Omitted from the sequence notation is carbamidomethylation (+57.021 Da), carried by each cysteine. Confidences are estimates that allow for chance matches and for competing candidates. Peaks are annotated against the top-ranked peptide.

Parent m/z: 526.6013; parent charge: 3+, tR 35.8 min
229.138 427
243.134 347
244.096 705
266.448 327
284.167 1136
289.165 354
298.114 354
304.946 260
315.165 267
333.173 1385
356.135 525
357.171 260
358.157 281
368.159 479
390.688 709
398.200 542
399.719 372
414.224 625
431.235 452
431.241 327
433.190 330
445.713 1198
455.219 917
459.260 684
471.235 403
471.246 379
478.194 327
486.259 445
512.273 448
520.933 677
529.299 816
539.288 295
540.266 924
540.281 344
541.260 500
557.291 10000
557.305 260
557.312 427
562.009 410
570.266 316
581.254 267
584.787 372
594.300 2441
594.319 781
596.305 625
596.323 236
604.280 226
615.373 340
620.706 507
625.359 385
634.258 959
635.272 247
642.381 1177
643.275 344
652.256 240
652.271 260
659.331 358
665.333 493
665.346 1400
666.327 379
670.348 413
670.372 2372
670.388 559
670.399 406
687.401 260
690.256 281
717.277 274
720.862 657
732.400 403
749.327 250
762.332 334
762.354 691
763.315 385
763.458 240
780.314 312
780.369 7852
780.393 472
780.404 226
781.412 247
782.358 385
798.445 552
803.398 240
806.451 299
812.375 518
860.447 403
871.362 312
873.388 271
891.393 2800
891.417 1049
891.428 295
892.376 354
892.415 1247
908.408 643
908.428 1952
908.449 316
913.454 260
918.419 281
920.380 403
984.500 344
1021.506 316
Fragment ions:
y(2)	284.17
y(3)	431.24
y(4)	594.30
y(5)	665.35
y(5)++	333.17
y(6)	780.37
y(6)++	390.69
y(7)	908.43
y(8)	1021.51
b(4)	486.26
b(5)	557.29
b(6)	670.37
b(7)	798.45
b(7)++	399.72
b(8)	913.45
b(9)	984.50
y(6)-H2O	762.35
y(7)-NH3	891.39
y(7)-H2O++	445.71
y(10)-H2O++	594.32
y(11)-NH3++	659.33
b(5)-H2O	539.29
b(5)-NH3	540.27
b(7)-NH3	781.41
a(5)	529.30
a(6)	642.38
parent-NH3+++	520.93
int(EL)	243.13
int(QDAY)	478.19
First choice: KDELAIQDAYFHK
Match probability: 99%
PTMs: none | Formula: C72H108N18O22 | Calculated mass: 1576.7886 Da | Precursor mass error: -4.1 ppm | Explained intensity: 59% | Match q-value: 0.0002 | Protein's organism: Candidatus Lokiarchaeum | Measured neutral mass: 1576.782 Da | Residues whose order the peaks leave open: K1-L4, H12-K13

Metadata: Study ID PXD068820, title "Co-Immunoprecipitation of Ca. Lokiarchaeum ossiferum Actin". Source organism: Candidatus Lokiarchaeum ossiferum. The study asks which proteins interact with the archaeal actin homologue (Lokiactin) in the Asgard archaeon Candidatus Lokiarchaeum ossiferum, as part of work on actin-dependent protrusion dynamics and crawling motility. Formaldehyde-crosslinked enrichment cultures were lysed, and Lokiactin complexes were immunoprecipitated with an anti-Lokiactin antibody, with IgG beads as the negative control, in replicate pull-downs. Sample conditions: material: formaldehyde-crosslinked cell lysate; treatment: anti-Lokiactin antibody pull-down; extract: immunoprecipitation, on-bead digest. Digestion was done with trypsin. The instrument in this experiment was timsTOF HT.